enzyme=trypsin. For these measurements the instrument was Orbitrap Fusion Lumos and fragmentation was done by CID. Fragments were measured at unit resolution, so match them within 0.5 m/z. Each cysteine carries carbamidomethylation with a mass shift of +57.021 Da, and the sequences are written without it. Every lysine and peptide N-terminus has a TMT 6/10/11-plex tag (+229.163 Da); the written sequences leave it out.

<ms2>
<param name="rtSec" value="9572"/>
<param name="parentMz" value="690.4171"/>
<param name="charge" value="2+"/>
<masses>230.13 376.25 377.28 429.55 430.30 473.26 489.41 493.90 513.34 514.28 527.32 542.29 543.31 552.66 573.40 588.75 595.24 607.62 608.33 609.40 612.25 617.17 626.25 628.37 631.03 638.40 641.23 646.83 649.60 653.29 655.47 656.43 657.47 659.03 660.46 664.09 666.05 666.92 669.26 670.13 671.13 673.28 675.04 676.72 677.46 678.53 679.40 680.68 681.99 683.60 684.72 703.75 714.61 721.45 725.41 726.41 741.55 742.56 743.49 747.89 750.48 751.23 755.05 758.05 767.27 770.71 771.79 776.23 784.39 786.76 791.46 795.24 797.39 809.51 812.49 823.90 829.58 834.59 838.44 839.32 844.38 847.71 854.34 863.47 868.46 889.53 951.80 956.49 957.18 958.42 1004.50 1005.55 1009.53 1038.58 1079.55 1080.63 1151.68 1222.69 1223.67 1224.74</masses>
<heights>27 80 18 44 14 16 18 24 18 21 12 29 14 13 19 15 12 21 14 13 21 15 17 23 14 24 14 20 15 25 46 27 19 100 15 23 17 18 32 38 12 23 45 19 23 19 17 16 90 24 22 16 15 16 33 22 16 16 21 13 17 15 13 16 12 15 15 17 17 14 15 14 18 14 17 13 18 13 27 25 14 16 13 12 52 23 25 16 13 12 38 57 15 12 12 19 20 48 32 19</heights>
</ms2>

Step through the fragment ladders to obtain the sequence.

Precursor record: m/z 690.4171 | charge 2+ | neutral mass 1378.820 Da.

The y ladder begins at 19.018 (water plus a proton) and is read from the C-terminus:
y1 376.25: +357.23 = K(+229.16)
y3 638.40: +262.15 = a gap consistent with D + F, or D + M(+15.99), or M + M, or V + Y
y4 725.41: +87.01 = S
y5 838.44: +113.03 = L/I
y 1079.55: +241.11 = a gap consistent with L/I + Q
MH+ exceeds the last y ion by 300.28, corresponding to A with the terminal +229.16

Take a proton (1.007) as the start and read the b series from the N-terminus:
b 429.55: +428.54 = a gap consistent with A + Q, after taking off the terminal +229.16
b 542.29: +112.74 = L/I
b 655.47: +113.18 = L/I
b 742.56: +87.09 = S
b 889.53: +146.97 = F
b 1004.50: +114.97 = D
From the last b ion to the whole peptide (MH+, less water): 357.32 = K(+229.16)

b 429.55 plus y 1079.55 differs from the neutral mass plus two protons by 128.27 = a gap consistent with Q, or A + G

Partial sequence: A(128.27 Da)LLSFDK. L = Leu or Ile.

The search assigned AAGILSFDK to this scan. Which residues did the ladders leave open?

128.27: AG, 128.059 by calculation
Peptide mass: 1378.823 Da (calculated).

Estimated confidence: 99%
Fragment ions: [(376.25, "y1"), (638.40, "y3"), (725.41, "y4"), (838.44, "y5"), (1079.55, "y8"), (429.55, "b3"), (542.29, "b4"), (655.47, "b5"), (742.56, "b6"), (889.53, "b7"), (1004.50, "b8"), (377.28, "y1 isotope")]